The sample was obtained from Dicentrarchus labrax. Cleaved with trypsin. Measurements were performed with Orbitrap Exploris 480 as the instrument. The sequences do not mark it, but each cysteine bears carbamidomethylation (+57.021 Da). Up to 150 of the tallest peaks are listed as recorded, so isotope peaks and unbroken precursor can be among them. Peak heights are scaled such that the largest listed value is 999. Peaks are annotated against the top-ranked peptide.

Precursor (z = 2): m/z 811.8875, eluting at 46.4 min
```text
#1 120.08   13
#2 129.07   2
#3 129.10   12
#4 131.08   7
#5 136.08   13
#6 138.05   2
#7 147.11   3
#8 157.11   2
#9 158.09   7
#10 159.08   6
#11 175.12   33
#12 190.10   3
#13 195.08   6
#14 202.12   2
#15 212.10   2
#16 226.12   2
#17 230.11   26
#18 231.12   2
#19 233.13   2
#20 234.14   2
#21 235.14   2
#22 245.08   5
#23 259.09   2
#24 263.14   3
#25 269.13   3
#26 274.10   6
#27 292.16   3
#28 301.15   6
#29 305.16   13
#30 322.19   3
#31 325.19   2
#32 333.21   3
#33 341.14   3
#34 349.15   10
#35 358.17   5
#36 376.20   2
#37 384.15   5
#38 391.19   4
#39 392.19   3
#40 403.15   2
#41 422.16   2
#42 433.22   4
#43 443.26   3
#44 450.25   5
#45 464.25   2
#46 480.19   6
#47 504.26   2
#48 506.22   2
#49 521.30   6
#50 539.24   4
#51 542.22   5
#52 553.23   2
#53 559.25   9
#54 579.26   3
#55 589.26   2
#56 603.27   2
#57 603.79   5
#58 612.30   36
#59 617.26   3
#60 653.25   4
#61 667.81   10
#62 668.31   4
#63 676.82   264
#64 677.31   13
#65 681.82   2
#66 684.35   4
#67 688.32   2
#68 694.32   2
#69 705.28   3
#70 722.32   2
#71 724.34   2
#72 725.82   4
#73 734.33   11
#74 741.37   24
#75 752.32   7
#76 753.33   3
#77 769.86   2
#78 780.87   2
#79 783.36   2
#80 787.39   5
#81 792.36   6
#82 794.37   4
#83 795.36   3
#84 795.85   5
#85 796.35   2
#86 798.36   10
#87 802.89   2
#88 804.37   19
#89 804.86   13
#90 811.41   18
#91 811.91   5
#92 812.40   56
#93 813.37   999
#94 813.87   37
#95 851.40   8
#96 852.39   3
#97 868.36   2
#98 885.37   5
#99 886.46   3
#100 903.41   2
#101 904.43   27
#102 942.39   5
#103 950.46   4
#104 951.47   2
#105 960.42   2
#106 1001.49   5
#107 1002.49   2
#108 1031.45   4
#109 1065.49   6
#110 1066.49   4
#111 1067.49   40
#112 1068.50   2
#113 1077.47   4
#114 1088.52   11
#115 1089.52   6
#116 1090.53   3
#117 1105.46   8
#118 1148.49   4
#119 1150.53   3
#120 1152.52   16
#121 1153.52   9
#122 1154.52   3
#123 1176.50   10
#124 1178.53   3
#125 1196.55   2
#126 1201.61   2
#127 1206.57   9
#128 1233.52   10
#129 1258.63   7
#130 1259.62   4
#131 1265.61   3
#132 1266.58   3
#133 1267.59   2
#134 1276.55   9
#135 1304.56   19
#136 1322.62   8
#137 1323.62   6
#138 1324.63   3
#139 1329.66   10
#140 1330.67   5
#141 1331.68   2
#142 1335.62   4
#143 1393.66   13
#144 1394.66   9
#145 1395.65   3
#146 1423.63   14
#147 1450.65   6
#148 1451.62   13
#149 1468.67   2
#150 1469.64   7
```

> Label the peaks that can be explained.
175.12,y1 +R
391.19,y3 +SE
506.22,y4 +D
653.25,y5 +M[Oxidation]
752.32,y6 +V
851.40,y7 +V
950.46,y8 +V
1065.49,y9 +D
1152.52,y10 +S
1265.61,y11 +L
1322.62,y12 +G
1393.66,y13 +A
230.11,b2 +TQ
301.15,b3 +A
358.17,b4 +G
157.11,y1-H2O
158.09,y1-NH3
589.26,y5-CH4SO
787.39,y7-CH4SO
1001.49,y9-CH4SO
1088.52,y10-CH4SO
1201.61,y11-CH4SO
1258.63,y12-CH4SO
688.32,y13-H2O++
212.10,b2-H2O
341.14,b4-NH3
202.12,a2
802.89,prec-H2O++
231.12,b2 iso1
753.33,y6 iso1
951.47,y8 iso1
1002.49,y9-CH4SO iso1
1066.49,y9 iso1
1089.52,y10-CH4SO iso1
1090.53,y10-CH4SO iso2
1153.52,y10 iso1
1154.52,y10 iso2
1259.62,y12-CH4SO iso1
1323.62,y12 iso1
1324.63,y12 iso2
1394.66,y13 iso1

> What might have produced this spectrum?
1. TQAGLSDVVVM[Oxidation]DSER [0.99]